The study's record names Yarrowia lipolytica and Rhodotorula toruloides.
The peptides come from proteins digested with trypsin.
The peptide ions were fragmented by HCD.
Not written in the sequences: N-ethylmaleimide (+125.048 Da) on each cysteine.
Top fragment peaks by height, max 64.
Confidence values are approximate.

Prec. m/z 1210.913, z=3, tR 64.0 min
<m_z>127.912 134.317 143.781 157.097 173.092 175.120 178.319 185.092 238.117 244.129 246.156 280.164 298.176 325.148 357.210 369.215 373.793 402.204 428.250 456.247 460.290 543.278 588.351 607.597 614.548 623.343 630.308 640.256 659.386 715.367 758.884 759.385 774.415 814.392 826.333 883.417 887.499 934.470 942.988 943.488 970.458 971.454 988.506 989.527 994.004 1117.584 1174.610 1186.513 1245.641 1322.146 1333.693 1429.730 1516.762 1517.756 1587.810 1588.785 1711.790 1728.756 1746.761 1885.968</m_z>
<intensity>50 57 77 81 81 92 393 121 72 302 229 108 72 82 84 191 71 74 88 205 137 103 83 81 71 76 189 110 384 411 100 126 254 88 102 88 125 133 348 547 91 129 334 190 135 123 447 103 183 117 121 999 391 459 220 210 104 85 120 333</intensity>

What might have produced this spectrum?
TAAIADSPSSSPGDSEATTPSLASPSAGETLDAQTIAR [0.99]

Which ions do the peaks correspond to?
y1 = 175.120, y2 = 246.156, y4 = 460.290, y5 = 588.351, y6 = 659.386, y7 = 774.415, y8 = 887.499, y10 = 1117.584, y11 = 1174.610, y12 = 1245.641, y14 = 1429.730, y14^2 = 715.367, y15 = 1516.762, y15^2 = 758.884, y16 = 1587.810, y19^2 = 942.988, y27^2 = 1322.146, b2 = 173.092, b3 = 244.129, b4 = 357.210, b5 = 428.250, b6 = 543.278, b7 = 630.308, b9 = 814.392, b19 = 1746.761, y19-17^2 = 934.470, b10-18 = 883.417, b11-18 = 970.458, b19-18 = 1728.756, SP-28 internal = 157.097, SP internal = 185.092, PSL-18 internal = 280.164, PSL internal = 298.176, PSLA internal = 369.215, PSLAS internal = 456.247, y15^2 isotope = 759.385, y19^2 isotope = 943.488, y15 isotope = 1517.756

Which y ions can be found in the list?
y1, y2, y4, y5, y6, y7, y8, y10, y11, y12, y14, y15, y16, y19 and y27.